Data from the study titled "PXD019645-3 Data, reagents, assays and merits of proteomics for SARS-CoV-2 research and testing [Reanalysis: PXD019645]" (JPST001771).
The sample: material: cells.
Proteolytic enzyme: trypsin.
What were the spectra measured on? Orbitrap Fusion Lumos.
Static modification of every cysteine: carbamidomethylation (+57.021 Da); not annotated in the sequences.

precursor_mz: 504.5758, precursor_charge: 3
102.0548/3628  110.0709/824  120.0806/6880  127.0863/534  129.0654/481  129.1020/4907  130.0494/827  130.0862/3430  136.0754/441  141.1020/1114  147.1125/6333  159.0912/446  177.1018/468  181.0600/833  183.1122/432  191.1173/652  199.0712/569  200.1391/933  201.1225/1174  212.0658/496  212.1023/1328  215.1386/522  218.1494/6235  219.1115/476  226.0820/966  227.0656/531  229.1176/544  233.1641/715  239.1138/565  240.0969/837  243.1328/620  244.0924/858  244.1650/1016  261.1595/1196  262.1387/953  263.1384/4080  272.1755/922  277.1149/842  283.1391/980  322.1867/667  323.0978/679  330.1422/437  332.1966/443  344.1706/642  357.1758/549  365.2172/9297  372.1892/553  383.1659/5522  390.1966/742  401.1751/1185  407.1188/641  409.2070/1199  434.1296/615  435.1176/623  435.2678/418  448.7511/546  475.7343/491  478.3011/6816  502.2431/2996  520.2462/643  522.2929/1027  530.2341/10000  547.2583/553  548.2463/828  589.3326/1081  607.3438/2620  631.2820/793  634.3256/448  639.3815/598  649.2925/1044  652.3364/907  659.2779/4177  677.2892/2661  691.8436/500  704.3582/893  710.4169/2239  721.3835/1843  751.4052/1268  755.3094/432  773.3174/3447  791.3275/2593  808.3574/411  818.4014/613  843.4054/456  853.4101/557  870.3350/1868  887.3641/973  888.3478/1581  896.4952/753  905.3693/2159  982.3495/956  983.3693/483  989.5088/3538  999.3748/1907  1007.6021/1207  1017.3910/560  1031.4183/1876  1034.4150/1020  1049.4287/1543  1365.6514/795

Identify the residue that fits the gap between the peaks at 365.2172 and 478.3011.
A difference of 113.0839 is observed; it matches leucine or isoleucine (L/I), residue mass 113.0841.

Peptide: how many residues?
12 residues.

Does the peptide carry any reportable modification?
Negative.

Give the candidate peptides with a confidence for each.
EDRFENNELFAK 99%

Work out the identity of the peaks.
{"147.1125": "y1", "218.1494": "y2", "365.2172": "y3", "183.1122": "y3^2", "478.3011": "y4", "607.3438": "y5", "721.3835": "y6", "634.3256": "y10^2", "691.8436": "y11^2", "401.1751": "b3", "548.2463": "b4", "677.2892": "b5", "791.3275": "b6", "905.3693": "b7", "1034.4150": "b8", "129.1020": "y1-18", "130.0862": "y1-17", "200.1391": "y2-18", "201.1225": "y2-17", "589.3326": "y5-18", "704.3582": "y6-17", "818.4014": "y7-17", "409.2070": "y7-18^2", "1365.6514": "y11-17", "227.0656": "b2-18", "383.1659": "b3-18", "530.2341": "b4-18", "659.2779": "b5-18", "330.1422": "b5-18^2", "773.3174": "b6-18", "887.3641": "b7-18", "888.3478": "b7-17", "1017.3910": "b8-17", "102.0548": "a1", "520.2462": "a4", "649.2925": "a5", "191.1173": "internal FA-28", "215.1386": "internal EL-28", "219.1115": "internal FA", "226.0820": "internal EN-18", "233.1641": "internal LF-28", "243.1328": "internal EL", "244.0924": "internal EN", "261.1595": "internal LF", "332.1966": "internal LFA", "357.1758": "internal NEL", "547.2583": "internal RFEN", "120.0806": "immonium F"}

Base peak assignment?
m/z 530.2341 is b4-18: the first 4 residues (EDRF), charge 1+ after loss of water.

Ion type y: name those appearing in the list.
y1, y2, y3, y4, y5, y6, y10 and y11.